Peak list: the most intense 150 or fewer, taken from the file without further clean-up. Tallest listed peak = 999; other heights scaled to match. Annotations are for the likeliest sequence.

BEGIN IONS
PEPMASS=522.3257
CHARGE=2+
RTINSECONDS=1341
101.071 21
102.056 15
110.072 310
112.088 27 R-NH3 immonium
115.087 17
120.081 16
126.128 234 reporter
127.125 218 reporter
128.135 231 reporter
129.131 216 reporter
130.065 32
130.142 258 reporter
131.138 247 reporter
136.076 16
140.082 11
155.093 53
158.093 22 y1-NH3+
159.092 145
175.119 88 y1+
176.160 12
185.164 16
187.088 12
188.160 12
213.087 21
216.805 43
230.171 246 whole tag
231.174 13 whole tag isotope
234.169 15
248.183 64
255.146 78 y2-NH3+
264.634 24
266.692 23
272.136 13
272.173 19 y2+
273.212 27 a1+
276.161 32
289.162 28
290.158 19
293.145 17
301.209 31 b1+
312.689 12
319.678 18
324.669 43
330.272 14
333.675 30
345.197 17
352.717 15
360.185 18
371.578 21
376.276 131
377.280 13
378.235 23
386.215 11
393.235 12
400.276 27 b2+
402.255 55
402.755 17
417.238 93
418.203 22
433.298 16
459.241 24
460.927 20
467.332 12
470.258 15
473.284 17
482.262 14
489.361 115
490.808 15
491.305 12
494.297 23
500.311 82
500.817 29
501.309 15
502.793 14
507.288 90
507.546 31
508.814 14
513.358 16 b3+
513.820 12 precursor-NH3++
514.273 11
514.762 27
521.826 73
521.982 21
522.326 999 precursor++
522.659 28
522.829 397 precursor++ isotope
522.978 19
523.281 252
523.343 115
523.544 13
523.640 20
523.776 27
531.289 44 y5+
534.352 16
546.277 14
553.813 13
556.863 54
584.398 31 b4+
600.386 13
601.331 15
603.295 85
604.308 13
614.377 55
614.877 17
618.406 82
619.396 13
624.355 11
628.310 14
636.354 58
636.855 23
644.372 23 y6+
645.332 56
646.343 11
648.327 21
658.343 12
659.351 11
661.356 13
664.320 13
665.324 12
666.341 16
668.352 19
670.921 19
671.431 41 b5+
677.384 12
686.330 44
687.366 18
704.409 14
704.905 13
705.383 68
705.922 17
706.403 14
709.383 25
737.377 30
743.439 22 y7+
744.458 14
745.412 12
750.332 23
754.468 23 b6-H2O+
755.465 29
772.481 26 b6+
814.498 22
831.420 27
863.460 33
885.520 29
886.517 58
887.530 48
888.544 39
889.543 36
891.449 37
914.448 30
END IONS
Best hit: [+229.1629]-AVLASTPR [probable, 90%]
Calculated monoisotopic mass: 1042.6338 Da; Precursor error: +2.9 ppm; Observed mass: 1042.637 Da

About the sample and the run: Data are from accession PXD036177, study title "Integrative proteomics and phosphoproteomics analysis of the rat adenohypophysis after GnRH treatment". Sample species: Rattus norvegicus. Sample details: material: adenohypophysis; multiplexed conditions: negative control and GnRH (gonadorelin) treated. enzyme=trypsin. The instrument was Q Exactive HF, and the fragmentation method was HCD.